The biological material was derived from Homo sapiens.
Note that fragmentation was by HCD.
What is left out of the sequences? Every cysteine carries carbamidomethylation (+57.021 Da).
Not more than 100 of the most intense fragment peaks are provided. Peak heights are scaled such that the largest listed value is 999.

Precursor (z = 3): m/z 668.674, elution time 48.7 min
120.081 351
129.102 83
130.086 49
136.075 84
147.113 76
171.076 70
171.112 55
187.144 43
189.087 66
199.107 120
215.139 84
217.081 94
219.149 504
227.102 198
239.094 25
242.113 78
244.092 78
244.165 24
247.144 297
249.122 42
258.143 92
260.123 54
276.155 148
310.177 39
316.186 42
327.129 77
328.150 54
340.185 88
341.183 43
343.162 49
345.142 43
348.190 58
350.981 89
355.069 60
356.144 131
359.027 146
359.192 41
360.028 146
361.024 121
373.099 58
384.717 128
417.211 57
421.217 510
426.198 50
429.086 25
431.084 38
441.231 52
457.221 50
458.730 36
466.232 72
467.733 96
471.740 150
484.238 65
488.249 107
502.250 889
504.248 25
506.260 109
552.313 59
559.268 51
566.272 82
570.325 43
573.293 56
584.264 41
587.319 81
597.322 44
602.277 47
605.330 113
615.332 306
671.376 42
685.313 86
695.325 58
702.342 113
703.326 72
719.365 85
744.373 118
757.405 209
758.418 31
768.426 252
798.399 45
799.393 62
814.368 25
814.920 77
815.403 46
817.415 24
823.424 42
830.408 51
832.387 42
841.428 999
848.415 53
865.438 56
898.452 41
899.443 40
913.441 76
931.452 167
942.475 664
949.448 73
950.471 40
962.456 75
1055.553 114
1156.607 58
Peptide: VFTSAVDQTITPELPEEK - 0.99
Formula: C89H142N20O32
Calculated monoisotopic mass: 2003.0099 Da
Intensity explained: 71%
Protein: Odontogenic ameloblast-associated protein (ODAM, A1E959)
Residues: 253-270
Order taken from the database: V1-F2, S4-A5, D7-Q8, P15-E16
Matched peaks: 120.08 (Imm-F); 129.10 (y(1)-H2O); 130.09 (y(1)-NH3); 147.11 (y(1)); 171.08 (int. TS-H2O); 171.11 (int. AV); 187.14 (int. TI-CO); 189.09 (int. TS); 199.11 (int. TP); 215.14 (int. TI); 219.15 (a(2)); 227.10 (int. PE); 242.11 (int. TSA-H2O); 244.09 (int. DQ); 247.14 (b(2)); 249.12 (int. FT); 258.14 (y(2)-H2O); 260.12 (int. TSA); 276.16 (y(2)); 316.19 (int. TIT); 327.13 (int. DQT-H2O); 328.15 (int. TPE); 340.19 (int. PEL); 343.16 (int. VDQ); 345.14 (int. DQT); 348.19 (b(3)); 356.14 (int. PEE); 359.19 (int. TSAV); 417.21 (b(4)-H2O); 421.22 (y(7)²⁺); 441.23 (int. ITPE); 471.74 (y(8)²⁺); 484.24 (y(4)-H2O); 488.25 (b(5)-H2O); 502.25 (y(4)); 506.26 (b(5)); 587.32 (b(6)-H2O); 597.32 (y(5)-H2O); 605.33 (b(6)); 615.33 (y(5)); 695.33 (int. PELPEE); 702.34 (b(7)-H2O); 744.37 (y(6)); 823.42 (y(7)-H2O); 830.41 (b(8)-H2O); 841.43 (y(7)); 848.42 (b(8)); 931.45 (b(9)-H2O); 942.48 (y(8)); 1055.55 (y(9)); 1156.61 (y(10))